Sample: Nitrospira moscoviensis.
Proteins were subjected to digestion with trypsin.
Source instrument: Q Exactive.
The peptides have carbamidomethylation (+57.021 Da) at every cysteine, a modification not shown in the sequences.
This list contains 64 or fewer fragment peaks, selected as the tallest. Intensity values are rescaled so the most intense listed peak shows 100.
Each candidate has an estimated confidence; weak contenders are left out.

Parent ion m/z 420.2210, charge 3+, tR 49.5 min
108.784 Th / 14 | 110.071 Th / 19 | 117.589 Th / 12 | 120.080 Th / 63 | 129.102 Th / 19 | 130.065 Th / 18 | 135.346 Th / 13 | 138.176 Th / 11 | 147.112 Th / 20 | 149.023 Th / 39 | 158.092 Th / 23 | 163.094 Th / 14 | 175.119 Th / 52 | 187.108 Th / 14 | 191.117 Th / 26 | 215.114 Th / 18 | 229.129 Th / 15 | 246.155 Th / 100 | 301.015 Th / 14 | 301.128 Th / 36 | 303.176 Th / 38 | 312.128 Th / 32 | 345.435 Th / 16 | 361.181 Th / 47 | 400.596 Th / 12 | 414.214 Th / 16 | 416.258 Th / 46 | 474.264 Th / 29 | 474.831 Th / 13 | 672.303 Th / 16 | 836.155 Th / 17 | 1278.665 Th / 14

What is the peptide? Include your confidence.
SSHVFNLLDAR
Probability: 99%
Competing matches: n/a

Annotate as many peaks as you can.
mz,ion
110.07,H immonium
120.08,F immonium
158.09,y1-17
175.12,y1
229.13,y2-17
246.16,y2
312.13,b3
361.18,y3
414.21,precursor-18^3+
474.26,y4
672.30,b6

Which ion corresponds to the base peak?
The identity of the m/z 246.155 peak is y2: the last 2 residues (AR), charge 1+.

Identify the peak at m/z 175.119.
That's y1 at m/z 175.119, in other words the last residue (R), charge 1+.